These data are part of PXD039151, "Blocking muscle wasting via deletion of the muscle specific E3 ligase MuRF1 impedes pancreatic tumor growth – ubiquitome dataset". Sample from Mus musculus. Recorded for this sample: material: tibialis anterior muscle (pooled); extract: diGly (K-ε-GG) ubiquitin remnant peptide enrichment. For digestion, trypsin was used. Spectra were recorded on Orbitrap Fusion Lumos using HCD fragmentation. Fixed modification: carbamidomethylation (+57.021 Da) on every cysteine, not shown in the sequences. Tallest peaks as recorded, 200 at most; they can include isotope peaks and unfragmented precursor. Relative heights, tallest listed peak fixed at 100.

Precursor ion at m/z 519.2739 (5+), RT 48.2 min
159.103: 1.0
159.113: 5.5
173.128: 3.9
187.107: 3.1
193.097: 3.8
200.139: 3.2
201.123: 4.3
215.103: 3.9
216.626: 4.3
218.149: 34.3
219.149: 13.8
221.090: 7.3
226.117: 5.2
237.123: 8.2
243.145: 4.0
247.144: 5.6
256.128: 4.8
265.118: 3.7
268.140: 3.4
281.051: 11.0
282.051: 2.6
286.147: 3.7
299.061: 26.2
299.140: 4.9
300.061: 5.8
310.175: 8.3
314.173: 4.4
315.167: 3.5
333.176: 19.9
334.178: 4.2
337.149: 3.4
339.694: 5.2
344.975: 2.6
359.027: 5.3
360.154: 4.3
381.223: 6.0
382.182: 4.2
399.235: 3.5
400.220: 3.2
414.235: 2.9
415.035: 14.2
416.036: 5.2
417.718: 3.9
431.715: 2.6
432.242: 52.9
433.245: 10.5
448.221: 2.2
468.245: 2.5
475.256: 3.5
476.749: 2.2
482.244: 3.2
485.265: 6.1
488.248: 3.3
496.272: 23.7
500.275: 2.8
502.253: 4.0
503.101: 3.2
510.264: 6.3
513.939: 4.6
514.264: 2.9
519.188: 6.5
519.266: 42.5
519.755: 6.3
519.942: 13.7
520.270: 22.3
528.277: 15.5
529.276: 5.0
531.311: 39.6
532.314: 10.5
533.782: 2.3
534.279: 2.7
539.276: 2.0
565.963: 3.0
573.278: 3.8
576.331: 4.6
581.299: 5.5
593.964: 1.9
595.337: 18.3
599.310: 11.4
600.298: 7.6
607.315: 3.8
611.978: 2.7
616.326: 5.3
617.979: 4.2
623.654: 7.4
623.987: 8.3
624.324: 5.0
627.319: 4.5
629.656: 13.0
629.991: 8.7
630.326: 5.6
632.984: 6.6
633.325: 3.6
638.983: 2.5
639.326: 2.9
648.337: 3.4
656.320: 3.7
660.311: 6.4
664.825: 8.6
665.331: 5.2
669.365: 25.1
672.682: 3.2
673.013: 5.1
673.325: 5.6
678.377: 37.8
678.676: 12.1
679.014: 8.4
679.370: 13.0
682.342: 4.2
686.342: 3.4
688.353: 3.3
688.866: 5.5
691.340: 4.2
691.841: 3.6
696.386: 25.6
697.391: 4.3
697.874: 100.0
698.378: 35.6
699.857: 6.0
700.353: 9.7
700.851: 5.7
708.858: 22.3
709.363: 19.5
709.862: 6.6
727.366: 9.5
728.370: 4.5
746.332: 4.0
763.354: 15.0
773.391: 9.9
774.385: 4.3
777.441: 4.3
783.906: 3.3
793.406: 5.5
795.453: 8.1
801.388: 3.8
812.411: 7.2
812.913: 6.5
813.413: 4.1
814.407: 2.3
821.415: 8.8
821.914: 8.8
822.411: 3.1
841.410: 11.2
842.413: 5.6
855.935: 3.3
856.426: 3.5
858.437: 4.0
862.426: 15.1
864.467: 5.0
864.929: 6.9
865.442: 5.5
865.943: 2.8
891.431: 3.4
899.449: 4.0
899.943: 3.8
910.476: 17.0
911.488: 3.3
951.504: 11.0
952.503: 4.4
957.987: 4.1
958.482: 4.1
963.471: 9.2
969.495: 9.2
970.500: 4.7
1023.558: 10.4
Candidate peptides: {"ERIEAQNKPFDAK[GG]SSVFVVDAK": "99%"}
Mods: a diglycine remnant of ubiquitin on K13
Elemental formula: C114H182N32O37
Mass error: -0.5 ppm
Matched intensity: 37%
Backbone bonds with an ion: 19 of 21
Measured neutral mass: 2591.333 Da
Fragment matches: 218.149 y2 | 333.176 y3 | 432.242 y4 | 216.626 y4^2 | 531.311 y5 | 678.377 y6 | 339.694 y6^2 | 777.441 y7 | 864.467 y8 | 951.504 y9 | 812.411 y14^2 | 286.147 b2 | 399.235 b3 | 528.277 b4 | 599.310 b5 | 727.366 b6 | 841.410 b7 | 969.495 b8 | 485.265 b8^2 | 533.782 b9^2 | 607.315 b10^2 | 664.825 b11^2 | 700.353 b12^2 | 821.415 b13^2 | 864.929 b14^2 | 957.987 b16^2 | 638.983 b16^3 | 200.139 y2-H2O | 201.123 y2-NH3 | 315.167 y3-H2O | 414.235 y4-H2O | 268.140 b2-H2O | 381.223 b3-H2O | 510.264 b4-H2O | 256.128 b4-NH3^2 | 581.299 b5-H2O | 476.749 b8-NH3^2 | 656.320 b11-NH3^2 | 691.340 b12-H2O^2 | 855.935 b14-H2O^2 | 856.426 b14-NH3^2 | 899.449 b15-H2O^2 | 500.275 a4 | 813.413 a7 | 360.154 int. PFD | 433.245 int. SVFV | 488.248 int. KPFD | 673.325 int. PFDAK[GG] | 334.178 y3 13C | 529.276 b4 13C | 532.314 y5 13C | 534.279 b9^2 13C | 665.331 b11^2 13C | 691.841 b12-H2O^2 13C | 700.851 b12^2 13C | 728.370 b6 13C | 812.913 y14^2 13C | 821.914 b13^2 13C | 822.411 b13^2 13C2 | 842.413 b7 13C | 899.943 b15-H2O^2 13C | 952.503 y9 13C | 958.482 b16^2 13C | 970.500 b8 13C
Probable co-eluting peptide: YGGEKIDVTVSVYK (3+, m/z 519.94): 221.090 b2 | 310.175 y2 | 496.272 y4 | 595.337 y5 | 696.386 y6 | 763.354 b7 | 795.453 y7 | 862.426 b8 | 910.476 y8 | 963.471 b9 | 1023.558 y9